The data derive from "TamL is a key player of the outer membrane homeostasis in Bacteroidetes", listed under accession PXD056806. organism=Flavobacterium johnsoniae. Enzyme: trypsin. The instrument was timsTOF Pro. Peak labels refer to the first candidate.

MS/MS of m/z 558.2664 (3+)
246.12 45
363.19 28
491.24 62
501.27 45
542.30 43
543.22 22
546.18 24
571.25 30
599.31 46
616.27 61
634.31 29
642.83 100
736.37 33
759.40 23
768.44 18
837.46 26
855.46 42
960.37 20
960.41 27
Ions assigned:
- 768.44: y7
- 855.46: y8
- 599.31: y11++
- 642.83: y12++
- 837.46: y8-H2O
- 634.31: y12-NH3++
Candidate: DSWSDNISATHIQAK
ID confidence: 90%
Elemental formula: C71H109N21O26
Matched intensity: 36%
Backbone bonds with an ion: 4 of 14
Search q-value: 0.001
From protein: TonB-dependent receptor (Fjoh_2098, A5FI41)
Location: 223-237
Observed mass: 1671.777 Da
Stretches of unproven order: D1-W3, D5-I7, A9-K15